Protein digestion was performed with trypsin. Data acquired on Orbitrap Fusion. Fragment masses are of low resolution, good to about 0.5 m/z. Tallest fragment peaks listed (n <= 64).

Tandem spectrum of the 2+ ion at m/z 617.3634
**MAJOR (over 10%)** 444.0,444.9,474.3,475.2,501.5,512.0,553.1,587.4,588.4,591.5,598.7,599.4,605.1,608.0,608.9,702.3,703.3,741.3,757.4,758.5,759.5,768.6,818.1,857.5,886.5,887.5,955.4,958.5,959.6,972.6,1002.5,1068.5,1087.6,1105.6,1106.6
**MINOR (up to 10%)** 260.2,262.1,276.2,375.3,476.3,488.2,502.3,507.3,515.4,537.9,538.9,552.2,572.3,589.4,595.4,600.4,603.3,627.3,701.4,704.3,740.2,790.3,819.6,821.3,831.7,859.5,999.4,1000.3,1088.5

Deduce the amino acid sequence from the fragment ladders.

The neutral mass calculated from the precursor m/z 617.3634 and charge 2+ is 1232.712 Da.

y series read C-terminus first; origin at water plus a proton (19.018):
y2 262.1: +243.1 = a mass that would fit D + K/Q, or E + N, or G + W, or R + S
y3 375.3: +113.2 = L/I
y4 488.2: +112.9 = L/I
y5 587.4: +99.2 = V
y6 701.4: +114.0 = N
y7 758.5: +57.1 = G
y8 857.5: +99.0 = V
y9 958.5: +101.0 = T
y10 1105.6: +147.1 = F
Last y ion to MH+: 128.1 = K/Q

The b series is read from the N-terminus and starts from a proton (1.007):
b2 276.2: +275.2 = a mass that would fit C(+57.02) + D, or F + K/Q, or K/Q + M(+15.99)
b4 476.3: +200.1 = a mass that would fit A + E, or L/I + S, or T + V
b(n) 859.5: +383.2 = residues left unassigned
b(n) 972.6: +113.1 = L/I
b(n) 1087.6: +115.0 = D
Last b -> MH+ - H2O (whole peptide): 128.1 = K/Q

The peptide comes out as KFTVGNVLLDK, calculated mass 1232.713 Da. Telling L from I or K from Q takes more than these masses.

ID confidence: confident, 99%
Fragment annotation: 262.1: y(2), 276.2: b(2), 375.3: y(3), 476.3: b(4), 488.2: y(4), 515.4: b(5)-H2O, 587.4: y(5), 608.0: prec-H2O(2+), 701.4: y(6), 758.5: y(7), 759.5: y(7) M+1, 857.5: y(8), 859.5: b(8), 955.4: b(9)-NH3, 958.5: y(9), 959.6: y(9) M+1, 972.6: b(9), 1087.6: b(10), 1105.6: y(10), 1106.6: y(10) M+1